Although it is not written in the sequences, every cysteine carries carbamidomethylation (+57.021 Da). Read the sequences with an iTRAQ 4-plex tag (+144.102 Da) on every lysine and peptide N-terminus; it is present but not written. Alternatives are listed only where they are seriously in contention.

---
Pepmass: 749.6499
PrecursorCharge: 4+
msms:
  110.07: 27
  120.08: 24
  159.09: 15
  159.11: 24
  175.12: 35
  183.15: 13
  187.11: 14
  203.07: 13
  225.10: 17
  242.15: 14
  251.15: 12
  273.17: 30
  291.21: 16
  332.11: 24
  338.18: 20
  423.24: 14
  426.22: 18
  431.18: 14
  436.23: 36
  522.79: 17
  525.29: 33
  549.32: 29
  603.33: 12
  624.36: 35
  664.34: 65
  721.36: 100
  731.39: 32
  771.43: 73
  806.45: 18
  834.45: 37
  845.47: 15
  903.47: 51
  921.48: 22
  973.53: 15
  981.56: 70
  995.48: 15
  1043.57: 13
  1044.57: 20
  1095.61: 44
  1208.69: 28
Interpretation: QYLDGISVSDEVLSHLNPLFVVNHR
Est. probability: 99%
Molecular formula: C132[13C]3H211N36[15N]O40
Intensity explained: 81%
Bonds covered: 15 of 24
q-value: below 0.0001
Organism: Mus musculus
Measured neutral mass: 2994.570 Da
Labelled peaks: 110.07 (immonium H), 120.08 (immonium F), 159.11 (internal SV-CO), 175.12 (y(1)), 187.11 (internal SV), 203.07 (internal SD), 225.10 (internal SH), 251.15 (internal HL), 273.17 (b(1)), 332.11 (internal SDE), 338.18 (internal LSH), 426.22 (y(3)), 431.18 (internal VSDE), 436.23 (b(2)), 525.29 (y(4)), 549.32 (b(3)), 624.36 (y(5)), 664.34 (b(4)), 721.36 (b(5)), 771.43 (y(6)), 806.45 (a(6)), 834.45 (b(6)), 903.47 (b(7)-H2O), 921.48 (b(7)), 981.56 (y(8)), 1095.61 (y(9)), 1208.69 (y(10))

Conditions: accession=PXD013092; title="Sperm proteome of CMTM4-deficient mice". organism=Mus musculus. The sample: material: sperm; itraq mix: Cmtm4 knockout and wild type. Proteins were digested with trypsin. Source instrument: Q Exactive.